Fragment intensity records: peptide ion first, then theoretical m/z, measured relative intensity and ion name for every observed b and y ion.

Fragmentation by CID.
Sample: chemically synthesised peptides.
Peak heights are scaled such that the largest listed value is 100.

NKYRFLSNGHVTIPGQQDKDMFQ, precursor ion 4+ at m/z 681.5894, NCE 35
243.145 : 1 "b2"
274.826 : 1 "b6 3+"
294.145 : 3 "y2"
303.836 : 1 "b7 3+"
355.193 : 1 "b5 2+"
392.171 : 1 "y6 2+"
406.208 : 1 "b3"
406.544 : 1 "b10 3+"
425.185 : 1 "y3"
455.251 : 1 "b7 2+"
456.200 : 2 "y7 2+"
473.249 : 2 "b12 3+"
510.944 : 2 "b13 3+"
512.272 : 1 "b8 2+"
520.229 : 1 "y8 2+"
540.212 : 1 "y4"
543.295 : 1 "b14 3+"
548.600 : 1 "y14 3+"
548.740 : 1 "y9 2+"
562.302 : 2 "b15 3+"
562.310 : 2 "b4"
597.266 : 20 "y10 2+"
604.988 : 18 "b16 3+"
605.621 : 18 "y16 3+"
609.312 : 2 "b10 2+"
634.632 : 1 "y17 3+"
647.674 : 8 "b17 3+"
653.808 : 1 "y11 2+"
658.847 : 3 "b11 2+"
668.307 : 2 "y5"
672.327 : 1 "y18 3+"
704.332 : 1 "y12 2+"
709.370 : 5 "b12 2+"
709.378 : 5 "b5"
721.349 : 1 "y19 3+"
728.715 : 1 "b19 3+"
765.912 : 55 "b13 2+"
767.057 : 23 "b20 3+"
773.383 : 1 "y20 3+"
783.334 : 7 "y6"
810.738 : 35 "b21 3+"
814.439 : 1 "b14 2+"
822.396 : 1 "y14 2+"
822.462 : 1 "b6"
827.737 : 3 "y21 3+"
842.950 : 7 "b15 2+"
850.907 : 7 "y15 2+"
859.760 : 100 "b22 3+"
870.436 : 1 "y22 3+"
906.979 : 12 "b16 2+"
907.928 : 4 "y16 2+"
909.494 : 1 "b7"
911.393 : 7 "y7"
951.444 : 1 "y17 2+"
971.008 : 2 "b17 2+"
1023.537 : 1 "b8"
1028.522 : 2 "b18 2+"
1039.451 : 1 "y8"
1080.558 : 1 "b9"
1081.520 : 1 "y19 2+"
1092.569 : 1 "b19 2+"
1096.473 : 1 "y9"
1159.571 : 1 "y20 2+"
1193.526 : 2 "y10"
1215.603 : 1 "b21 2+"
1217.617 : 1 "b10"
1306.610 : 1 "y11"
1316.686 : 1 "b11"
1530.818 : 1 "b13"

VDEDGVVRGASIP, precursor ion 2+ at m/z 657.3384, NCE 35
215.103 : 1 "b2"
229.155 : 2 "y2"
316.187 : 1 "y3"
344.145 : 1 "b3"
350.211 : 1 "y7 2+"
387.224 : 1 "y4"
428.256 : 1 "y9 2+"
435.719 : 1 "b8 2+"
444.245 : 1 "y5"
459.172 : 2 "b4"
464.230 : 1 "b9 2+"
485.769 : 1 "y10 2+"
499.749 : 3 "b10 2+"
516.194 : 1 "b5"
543.265 : 11 "b11 2+"
550.291 : 16 "y11 2+"
599.807 : 100 "b12 2+"
600.346 : 100 "y6"
607.804 : 1 "y12 2+"
615.262 : 5 "b6"
699.415 : 8 "y7"
714.330 : 4 "b7"
798.483 : 1 "y8"
855.505 : 4 "y9"
870.432 : 6 "b8"
927.453 : 1 "b9"
970.532 : 1 "y10"
998.490 : 10 "b10"
1085.522 : 12 "b11"
1099.574 : 6 "y11"
1198.606 : 73 "b12"
1214.601 : 1 "y12"

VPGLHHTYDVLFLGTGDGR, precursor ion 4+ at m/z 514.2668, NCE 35
175.119 : 1 "y1"
197.128 : 1 "b2"
202.598 : 1 "y4 2+"
214.455 : 1 "b6 3+"
232.140 : 4 "y2"
253.122 : 1 "y5 2+"
254.150 : 1 "b3"
281.633 : 2 "y6 2+"
302.492 : 1 "b8 3+"
321.180 : 1 "b6 2+"
338.175 : 1 "y7 2+"
347.167 : 2 "y3"
367.234 : 3 "b4"
371.703 : 2 "b7 2+"
404.189 : 5 "y4"
411.552 : 2 "b11 3+"
411.709 : 2 "y8 2+"
453.235 : 3 "b8 2+"
460.575 : 8 "b12 3+"
468.251 : 3 "y9 2+"
498.270 : 29 "b13 3+"
505.237 : 100 "y5"
517.277 : 1 "b14 3+"
517.591 : 1 "y14 3+"
517.785 : 1 "y10 2+"
550.959 : 16 "b15 3+"
560.283 : 15 "b10 2+"
562.258 : 6 "y6"
563.278 : 1 "y15 3+"
569.967 : 2 "b16 3+"
575.299 : 3 "y11 2+"
608.309 : 6 "b17 3+"
616.825 : 53 "b11 2+"
619.980 : 2 "y17 3+"
627.316 : 4 "b18 3+"
652.331 : 1 "y18 3+"
675.342 : 1 "y7"
690.359 : 85 "b12 2+"
707.354 : 1 "y13 2+"
742.399 : 1 "b7"
746.901 : 15 "b13 2+"
775.412 : 3 "b14 2+"
775.884 : 3 "y14 2+"
822.410 : 1 "y8"
844.413 : 1 "y15 2+"
854.446 : 1 "b16 2+"
905.463 : 1 "b8"
911.960 : 1 "b17 2+"
929.466 : 1 "y17 2+"
935.495 : 1 "y9"
940.471 : 1 "b18 2+"
1020.490 : 1 "b9"
1119.558 : 1 "b10"
1232.642 : 1 "b11"
1379.711 : 1 "b12"

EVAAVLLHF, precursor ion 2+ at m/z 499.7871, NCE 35
166.086 : 3 "y1"
229.118 : 4 "b2"
265.160 : 1 "y4 2+"
300.155 : 2 "b3"
303.145 : 9 "y2"
314.694 : 1 "y5 2+"
350.213 : 1 "y6 2+"
371.193 : 3 "b4"
385.732 : 4 "y7 2+"
416.229 : 18 "y3"
417.248 : 10 "b8 2+"
435.266 : 1 "y8 2+"
470.261 : 5 "b5"
529.313 : 100 "y4"
583.345 : 2 "b6"
628.382 : 36 "y5"
696.429 : 2 "b7"
699.419 : 8 "y6"
770.456 : 16 "y7"
833.488 : 6 "b8"
869.524 : 1 "y8"

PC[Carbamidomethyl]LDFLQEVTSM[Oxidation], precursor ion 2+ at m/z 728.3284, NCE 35
253.085 : 17 "y2"
258.091 : 1 "b2"
354.133 : 42 "y3"
371.175 : 3 "b3"
453.201 : 27 "y4"
486.202 : 12 "b4"
582.244 : 44 "y5"
633.270 : 20 "b5"
710.303 : 100 "y6"
746.354 : 35 "b6"
823.387 : 20 "y7"
874.413 : 54 "b7"
970.455 : 8 "y8"
1003.455 : 41 "b8"
1085.482 : 7 "y9"
1102.524 : 77 "b9"
1198.566 : 1 "y10"
1203.571 : 28 "b10"
1290.604 : 12 "b11"

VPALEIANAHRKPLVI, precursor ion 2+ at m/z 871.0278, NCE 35
268.166 : 1 "b3"
344.254 : 1 "y3"
381.250 : 1 "b4"
441.307 : 6 "y4"
467.303 : 1 "y8 2+"
510.292 : 4 "b5"
524.325 : 4 "y9 2+"
559.843 : 1 "y10 2+"
569.402 : 7 "y5"
586.830 : 2 "b11 2+"
616.385 : 2 "y11 2+"
623.376 : 3 "b6"
650.878 : 6 "b12 2+"
680.907 : 2 "y12 2+"
694.413 : 3 "b7"
699.404 : 3 "b13 2+"
725.503 : 15 "y6"
737.449 : 6 "y13 2+"
755.946 : 28 "b14 2+"
772.967 : 6 "y14 2+"
805.480 : 100 "b15 2+"
808.456 : 3 "b8"
821.494 : 8 "y15 2+"
862.562 : 17 "y7"
879.493 : 2 "b9"
933.599 : 7 "y8"
1016.552 : 10 "b10"
1047.642 : 10 "y9"
1118.679 : 14 "y10"
1172.653 : 14 "b11"
1231.763 : 6 "y11"
1300.748 : 28 "b12"
1360.806 : 3 "y12"
1397.801 : 1 "b13"
1473.890 : 1 "y13"
1544.927 : 1 "y14"
1641.980 : 1 "y15"

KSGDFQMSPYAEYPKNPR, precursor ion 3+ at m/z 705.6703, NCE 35
216.134 : 1 "b2"
257.658 : 1 "y4 2+"
268.129 : 1 "b5 2+"
272.172 : 6 "y2"
273.156 : 1 "b3"
306.185 : 11 "y5 2+"
332.158 : 3 "b6 2+"
386.215 : 7 "y3"
387.716 : 13 "y6 2+"
388.183 : 16 "b4"
397.679 : 1 "b7 2+"
441.195 : 1 "b8 2+"
452.238 : 3 "y7 2+"
487.756 : 8 "y8 2+"
489.721 : 2 "b9 2+"
514.310 : 8 "y4"
535.251 : 5 "b5"
569.288 : 3 "y9 2+"
571.253 : 4 "b10 2+"
606.771 : 3 "b11 2+"
611.362 : 95 "y5"
617.814 : 19 "y10 2+"
661.330 : 23 "y11 2+"
663.310 : 10 "b6"
671.293 : 5 "b12 2+"
726.851 : 22 "y12 2+"
752.824 : 6 "b13 2+"
774.426 : 29 "y6"
790.880 : 11 "y13 2+"
794.350 : 8 "b7"
801.351 : 1 "b14 2+"
864.414 : 57 "y14 2+"
865.398 : 22 "b15 2+"
881.382 : 17 "b8"
903.468 : 22 "y7"
921.928 : 8 "y15 2+"
922.420 : 8 "b16 2+"
950.438 : 31 "y16 2+"
974.505 : 15 "y8"
978.435 : 1 "b9"
993.954 : 100 "y17 2+"
1137.569 : 4 "y9"
1141.498 : 6 "b10"
1212.535 : 4 "b11"
1234.621 : 16 "y10"
1321.654 : 5 "y11"
1341.578 : 12 "b12"
1452.694 : 2 "y12"
1504.641 : 4 "b13"
1580.753 : 1 "y13"
1601.694 : 1 "b14"